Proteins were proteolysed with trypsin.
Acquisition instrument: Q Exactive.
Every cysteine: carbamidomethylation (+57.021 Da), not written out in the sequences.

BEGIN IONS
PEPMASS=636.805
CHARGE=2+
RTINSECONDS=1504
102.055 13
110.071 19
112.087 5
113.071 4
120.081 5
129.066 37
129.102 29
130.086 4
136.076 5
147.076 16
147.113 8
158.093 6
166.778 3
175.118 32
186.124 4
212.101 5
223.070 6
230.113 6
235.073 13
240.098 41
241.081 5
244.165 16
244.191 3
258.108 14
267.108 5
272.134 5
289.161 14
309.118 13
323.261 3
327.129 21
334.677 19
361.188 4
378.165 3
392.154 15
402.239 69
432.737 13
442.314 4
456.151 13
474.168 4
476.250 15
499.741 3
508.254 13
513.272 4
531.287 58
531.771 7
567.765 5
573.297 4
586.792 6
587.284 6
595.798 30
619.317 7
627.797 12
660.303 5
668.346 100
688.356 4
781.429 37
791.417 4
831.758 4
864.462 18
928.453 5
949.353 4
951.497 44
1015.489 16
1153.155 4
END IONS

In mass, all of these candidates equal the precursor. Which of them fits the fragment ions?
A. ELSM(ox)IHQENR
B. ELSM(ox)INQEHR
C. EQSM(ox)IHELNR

Option C: EQSM(ox)IHELNR. b and y ions matched to peaks: 2 for A, 1 for B and 11 for C.

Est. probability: 0.99
Matched peaks: 175.118 y1 | 289.161 y2 | 402.239 y3 | 531.287 y4 | 668.346 y5 | 334.677 y5(2+) | 781.429 y6 | 928.453 y7 | 1015.489 y8 | 508.254 y8(2+) | 258.108 b2 | 158.093 y1-17 | 272.134 y2-17 | 513.272 y4-18 | 864.462 y7-64 | 951.497 y8-64 | 476.250 y8-64(2+) | 499.741 y8-17(2+) | 240.098 b2-18 | 241.081 b2-17 | 327.129 b3-18 | 474.168 b4-18 | 102.055 a1 | 230.113 a2 | 627.797 parent-18(2+) | 235.073 internal SM(ox) | 267.108 internal HE | 110.071 H immonium | 112.087 R-17 immonium